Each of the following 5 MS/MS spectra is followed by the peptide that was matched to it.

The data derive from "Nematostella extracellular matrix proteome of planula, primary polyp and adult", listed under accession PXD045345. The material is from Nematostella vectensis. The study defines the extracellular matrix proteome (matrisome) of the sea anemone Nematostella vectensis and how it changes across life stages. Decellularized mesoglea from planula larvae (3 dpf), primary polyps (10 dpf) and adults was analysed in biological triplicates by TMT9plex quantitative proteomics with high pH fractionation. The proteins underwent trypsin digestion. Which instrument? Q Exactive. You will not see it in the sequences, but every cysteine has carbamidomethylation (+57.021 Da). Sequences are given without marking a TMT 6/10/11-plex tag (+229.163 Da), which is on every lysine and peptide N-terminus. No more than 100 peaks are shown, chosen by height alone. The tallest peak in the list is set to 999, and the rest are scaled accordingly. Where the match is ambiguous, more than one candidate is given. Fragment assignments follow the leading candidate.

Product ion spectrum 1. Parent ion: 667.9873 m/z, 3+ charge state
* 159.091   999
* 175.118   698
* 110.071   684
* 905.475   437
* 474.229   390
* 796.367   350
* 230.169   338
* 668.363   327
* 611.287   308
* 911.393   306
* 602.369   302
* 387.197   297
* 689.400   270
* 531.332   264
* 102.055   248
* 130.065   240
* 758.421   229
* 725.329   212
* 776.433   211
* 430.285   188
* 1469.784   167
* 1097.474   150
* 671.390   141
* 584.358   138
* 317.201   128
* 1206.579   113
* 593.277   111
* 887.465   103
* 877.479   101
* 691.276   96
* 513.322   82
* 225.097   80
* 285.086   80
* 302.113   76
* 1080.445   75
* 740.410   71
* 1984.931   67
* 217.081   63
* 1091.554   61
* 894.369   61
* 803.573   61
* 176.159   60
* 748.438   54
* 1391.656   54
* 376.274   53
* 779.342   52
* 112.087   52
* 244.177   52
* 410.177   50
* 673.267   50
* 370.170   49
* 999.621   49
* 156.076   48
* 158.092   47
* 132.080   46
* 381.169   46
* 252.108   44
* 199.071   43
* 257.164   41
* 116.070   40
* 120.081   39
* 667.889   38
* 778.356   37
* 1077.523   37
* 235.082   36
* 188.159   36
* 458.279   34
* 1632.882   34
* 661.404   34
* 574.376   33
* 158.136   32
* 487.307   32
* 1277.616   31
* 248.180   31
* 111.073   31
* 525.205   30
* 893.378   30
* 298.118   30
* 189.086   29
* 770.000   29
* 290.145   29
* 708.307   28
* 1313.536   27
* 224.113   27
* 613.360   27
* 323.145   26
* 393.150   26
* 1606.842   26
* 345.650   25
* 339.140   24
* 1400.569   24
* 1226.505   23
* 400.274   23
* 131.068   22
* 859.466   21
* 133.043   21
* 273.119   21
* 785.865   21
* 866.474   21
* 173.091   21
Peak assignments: 102.055: imm. E; 110.071: imm. H; 111.073: imm. H M+1; 112.087: imm. R-17; 158.092: y1-17; 159.091: imm. W; 173.091: internal TA; 175.118: y1; 189.086: internal SE-28; 199.071: internal SE-18; 217.081: internal SE; 224.113: internal NH-28; 225.097: internal HS; 230.169: intact tag; 252.108: internal NH; 273.119: y2-17; 290.145: y2; 302.113: internal WD; 317.201: b1; 323.145: internal ANH; 339.140: internal NHS; 370.170: y3-17; 387.197: y3; 410.177: internal ANHS; 430.285: b2; 474.229: y4; 513.322: b3-18; 531.332: b3; 574.376: a4; 584.358: b4-18; 593.277: y5-18; 602.369: b4; 611.287: y5; 661.404: a5; 671.390: b5-18; 689.400: b5; 708.307: y6-17; 725.329: y6; 748.438: a6; 758.421: b6-18; 776.433: b6; 778.356: y7-18; 779.342: y7-17; 796.367: y7; 877.479: a7; 887.465: b7-18; 893.378: y8-18; 894.369: y8-17; 905.475: b7; 911.393: y8; 1080.445: y9-17; 1091.554: b8; 1097.474: y9; 1206.579: b9; 1226.505: y10; 1277.616: b10; 1313.536: y11; 1391.656: b11; 1400.569: y12
Proposed peptides:
1) SITASSEWDANHSPDR (prob. 99%)
Bonds covered: 15 of 15
From protein: F5/8 type C domain-containing protein (NEMVEDRAFT_v1g105476, A7S5M8)

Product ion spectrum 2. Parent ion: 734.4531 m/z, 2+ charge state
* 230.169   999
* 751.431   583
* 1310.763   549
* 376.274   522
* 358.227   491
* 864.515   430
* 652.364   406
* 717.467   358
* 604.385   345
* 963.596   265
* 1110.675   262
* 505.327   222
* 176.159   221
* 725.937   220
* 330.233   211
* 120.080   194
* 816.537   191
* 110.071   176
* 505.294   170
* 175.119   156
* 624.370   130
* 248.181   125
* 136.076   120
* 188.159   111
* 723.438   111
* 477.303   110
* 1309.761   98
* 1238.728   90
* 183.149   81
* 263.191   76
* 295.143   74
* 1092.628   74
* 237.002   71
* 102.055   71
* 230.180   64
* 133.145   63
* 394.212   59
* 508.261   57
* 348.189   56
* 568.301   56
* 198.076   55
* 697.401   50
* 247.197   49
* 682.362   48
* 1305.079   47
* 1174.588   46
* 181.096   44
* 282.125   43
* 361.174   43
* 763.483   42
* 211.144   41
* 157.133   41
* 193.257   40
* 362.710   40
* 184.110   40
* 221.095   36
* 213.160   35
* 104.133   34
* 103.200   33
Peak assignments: 102.055: imm. E; 120.080: imm. F; 213.160: internal VL; 230.169: intact tag; 295.143: internal FF; 330.233: a1; 358.227: b1; 376.274: y1; 394.212: internal FFV; 477.303: a2; 505.294: b2; 604.385: y3; 624.370: a3; 652.364: b3; 717.467: y4; 723.438: a4; 725.937: precursor-17^2+; 751.431: b4; 816.537: y5; 864.515: b5; 1092.628: b7; 1110.675: y7
Proposed peptides:
1) QFFVLVEK (prob. 99%)
Bonds covered: 6 of 7

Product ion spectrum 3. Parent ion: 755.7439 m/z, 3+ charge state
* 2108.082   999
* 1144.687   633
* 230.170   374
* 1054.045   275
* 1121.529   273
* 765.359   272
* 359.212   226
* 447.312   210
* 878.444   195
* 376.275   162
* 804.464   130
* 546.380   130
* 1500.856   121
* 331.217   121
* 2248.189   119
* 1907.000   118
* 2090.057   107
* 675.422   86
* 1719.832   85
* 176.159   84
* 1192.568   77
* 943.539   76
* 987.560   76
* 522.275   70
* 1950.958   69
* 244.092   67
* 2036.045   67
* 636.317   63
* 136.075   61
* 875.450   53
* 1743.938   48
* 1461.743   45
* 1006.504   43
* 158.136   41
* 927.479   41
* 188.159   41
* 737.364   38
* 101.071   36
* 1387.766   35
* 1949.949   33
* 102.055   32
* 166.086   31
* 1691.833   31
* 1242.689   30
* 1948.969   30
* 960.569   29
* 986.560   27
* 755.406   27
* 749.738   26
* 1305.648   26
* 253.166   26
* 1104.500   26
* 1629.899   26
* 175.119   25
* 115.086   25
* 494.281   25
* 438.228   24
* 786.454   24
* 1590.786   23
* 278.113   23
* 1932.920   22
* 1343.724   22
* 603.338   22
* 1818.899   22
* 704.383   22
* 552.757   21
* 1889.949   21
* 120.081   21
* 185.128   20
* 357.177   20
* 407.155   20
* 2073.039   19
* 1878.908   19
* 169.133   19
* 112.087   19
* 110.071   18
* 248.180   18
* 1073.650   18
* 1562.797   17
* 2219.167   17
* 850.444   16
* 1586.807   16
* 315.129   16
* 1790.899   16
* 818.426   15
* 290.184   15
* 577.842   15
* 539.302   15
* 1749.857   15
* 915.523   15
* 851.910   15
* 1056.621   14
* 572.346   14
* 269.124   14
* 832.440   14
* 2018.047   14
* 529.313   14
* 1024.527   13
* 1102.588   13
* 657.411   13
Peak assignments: 101.071: imm. Q; 102.055: imm. E; 112.087: imm. R-17; 136.075: imm. Y; 185.128: internal AL; 230.170: intact tag; 244.092: internal NE; 278.113: internal YN; 315.129: internal QDA; 331.217: a1; 357.177: internal NEI; 359.212: b1; 376.275: y1; 407.155: internal YNE; 447.312: y2; 494.281: a2; 522.275: b2; 546.380: y3; 636.317: b3; 657.411: y4-18; 675.422: y4; 737.364: a4; 749.738: precursor-18^3+; 765.359: b4; 786.454: y5-18; 804.464: y5; 850.444: a5; 851.910: b12-17^2+; 878.444: b5; 943.539: y6-17; 960.569: y6; 1006.504: b6; 1056.621: y7-17; 1073.650: y7; 1104.500: b7-17; 1121.529: b7; 1144.687: y8; 1192.568: b8; 1242.689: y9-17; 1305.648: b9; 1387.766: y10; 1461.743: b10; 1500.856: y11; 1562.797: a11; 1590.786: b11; 1629.899: y12; 1691.833: a12; 1719.832: b12; 1743.938: y13; 1790.899: a13; 1818.899: b13; 1889.949: b14; 1907.000: y14
Proposed peptides:
1) EYNEIQDALREEVAK (prob. 99%)
Bonds covered: 14 of 14
From protein: Xaa-Pro aminopeptidase 1 (NEMVEDRAFT_v1g173120, A7SQ75)

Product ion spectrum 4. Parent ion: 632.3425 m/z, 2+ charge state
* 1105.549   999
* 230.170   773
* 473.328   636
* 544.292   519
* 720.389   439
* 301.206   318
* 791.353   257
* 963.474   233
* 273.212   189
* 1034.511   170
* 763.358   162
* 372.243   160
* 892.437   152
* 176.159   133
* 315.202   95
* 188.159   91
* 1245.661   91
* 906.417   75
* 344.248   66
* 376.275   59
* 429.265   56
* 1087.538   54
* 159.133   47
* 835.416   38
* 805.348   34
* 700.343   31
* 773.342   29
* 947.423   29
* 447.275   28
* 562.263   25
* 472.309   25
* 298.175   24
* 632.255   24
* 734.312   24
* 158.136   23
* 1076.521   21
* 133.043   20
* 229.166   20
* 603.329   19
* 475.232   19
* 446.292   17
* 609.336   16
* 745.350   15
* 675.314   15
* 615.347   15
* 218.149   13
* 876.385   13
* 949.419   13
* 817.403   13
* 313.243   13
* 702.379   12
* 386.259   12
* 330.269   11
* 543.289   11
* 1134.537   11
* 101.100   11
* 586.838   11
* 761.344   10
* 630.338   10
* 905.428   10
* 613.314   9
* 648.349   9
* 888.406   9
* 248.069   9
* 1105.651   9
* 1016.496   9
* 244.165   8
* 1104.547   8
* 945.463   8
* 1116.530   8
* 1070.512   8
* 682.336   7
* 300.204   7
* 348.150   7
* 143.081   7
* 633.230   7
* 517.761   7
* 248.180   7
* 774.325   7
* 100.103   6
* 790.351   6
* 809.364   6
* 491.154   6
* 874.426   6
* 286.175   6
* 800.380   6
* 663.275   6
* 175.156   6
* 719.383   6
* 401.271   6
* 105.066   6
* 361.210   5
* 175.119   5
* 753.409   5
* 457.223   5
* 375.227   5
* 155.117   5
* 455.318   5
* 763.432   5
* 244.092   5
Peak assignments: 133.043: imm. C(cam); 230.170: intact tag; 244.092: internal AGD; 248.069: internal SC; 273.212: a1; 301.206: b1; 344.248: a2; 372.243: b2; 376.275: y1; 401.271: a3; 429.265: b3; 455.318: y2-18; 473.328: y2; 544.292: b4; 613.314: b5-18; 615.347: y3-18; 702.379: y4-18; 720.389: y4; 763.358: a6; 773.342: b6-18; 791.353: b6; 817.403: y5-18; 835.416: y5; 874.426: y6-18; 888.406: b7; 892.437: y6; 945.463: y7-18; 963.474: y7
Proposed peptides:
1) AAGDSCPK (prob. 99%)
Bonds covered: 6 of 7
From protein: Uncharacterized protein (NEMVEDRAFT_v1g240988, A7RVK1)

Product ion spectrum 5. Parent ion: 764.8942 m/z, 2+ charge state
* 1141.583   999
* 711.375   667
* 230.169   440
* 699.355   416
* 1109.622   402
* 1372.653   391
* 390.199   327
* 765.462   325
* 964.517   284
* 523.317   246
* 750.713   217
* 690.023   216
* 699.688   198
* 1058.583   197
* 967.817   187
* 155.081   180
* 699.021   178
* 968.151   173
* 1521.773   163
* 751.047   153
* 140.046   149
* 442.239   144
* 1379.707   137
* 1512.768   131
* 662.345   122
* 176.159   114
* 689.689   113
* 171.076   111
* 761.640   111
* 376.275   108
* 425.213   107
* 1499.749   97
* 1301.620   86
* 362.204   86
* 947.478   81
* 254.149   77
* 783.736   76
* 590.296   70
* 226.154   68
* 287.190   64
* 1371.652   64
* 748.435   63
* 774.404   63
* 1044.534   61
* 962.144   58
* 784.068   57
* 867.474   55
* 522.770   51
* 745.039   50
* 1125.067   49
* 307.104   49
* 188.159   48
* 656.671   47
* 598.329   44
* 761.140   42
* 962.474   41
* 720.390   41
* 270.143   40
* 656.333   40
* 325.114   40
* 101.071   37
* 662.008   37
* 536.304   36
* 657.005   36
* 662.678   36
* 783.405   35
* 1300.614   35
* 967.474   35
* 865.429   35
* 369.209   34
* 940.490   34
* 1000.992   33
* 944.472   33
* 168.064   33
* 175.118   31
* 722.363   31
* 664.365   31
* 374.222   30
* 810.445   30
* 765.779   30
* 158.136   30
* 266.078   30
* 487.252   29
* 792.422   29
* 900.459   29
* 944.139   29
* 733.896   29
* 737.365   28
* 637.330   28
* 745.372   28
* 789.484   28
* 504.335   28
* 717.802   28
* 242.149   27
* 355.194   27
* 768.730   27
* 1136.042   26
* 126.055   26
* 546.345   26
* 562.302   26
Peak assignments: 101.071: imm. Q; 230.169: intact tag; 287.190: b1; 374.222: b2; 376.275: y1; 504.335: y2; 562.302: a4; 590.296: b4; 664.365: y3; 737.365: b5; 792.422: y4; 865.429: b6
Proposed peptides:
1) GSSEFQCQK (prob. 90%)
Bonds covered: 7 of 8
From protein: ShKT domain-containing protein (NEMVEDRAFT_v1g225043, A7TC20)